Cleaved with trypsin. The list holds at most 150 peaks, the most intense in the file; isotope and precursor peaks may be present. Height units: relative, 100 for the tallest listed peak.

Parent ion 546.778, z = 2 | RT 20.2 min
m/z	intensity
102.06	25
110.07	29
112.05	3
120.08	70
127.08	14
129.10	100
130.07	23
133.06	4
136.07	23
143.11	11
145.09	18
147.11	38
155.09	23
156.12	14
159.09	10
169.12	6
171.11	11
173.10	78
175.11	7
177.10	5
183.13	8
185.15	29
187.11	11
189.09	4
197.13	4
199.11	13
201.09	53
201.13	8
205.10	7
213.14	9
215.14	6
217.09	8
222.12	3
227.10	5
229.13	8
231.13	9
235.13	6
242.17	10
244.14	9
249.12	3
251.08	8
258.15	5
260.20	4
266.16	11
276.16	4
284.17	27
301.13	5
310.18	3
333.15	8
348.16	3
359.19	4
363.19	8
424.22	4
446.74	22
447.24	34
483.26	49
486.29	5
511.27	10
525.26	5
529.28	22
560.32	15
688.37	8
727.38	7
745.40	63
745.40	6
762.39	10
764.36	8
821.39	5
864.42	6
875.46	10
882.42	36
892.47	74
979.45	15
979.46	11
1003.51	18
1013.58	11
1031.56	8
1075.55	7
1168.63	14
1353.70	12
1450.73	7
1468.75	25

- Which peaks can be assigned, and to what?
  284.17 y2 +HK
447.24 y3 +Y
560.32 y4 +L
688.37 y5 +Q
745.40 y6 +G
892.47 y7 +F
446.74 y7++
511.27 y8++ +E
348.16 b3 +AEF
266.16 y2-H2O
1003.51 y8-H2O
333.15 int FGQ
102.06 immonium E
110.07 immonium H
120.08 immonium F
136.07 immonium Y

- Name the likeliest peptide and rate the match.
  AEFGQLYHK, probability 0.99

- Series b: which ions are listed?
  b3.

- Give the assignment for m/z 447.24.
  m/z 447.24 is due to y3, that is, the last 3 residues (YHK), charge 1+.

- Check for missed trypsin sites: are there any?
  It has none.

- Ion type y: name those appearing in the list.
  y2, y3, y4, y5, y6, y7 and y8.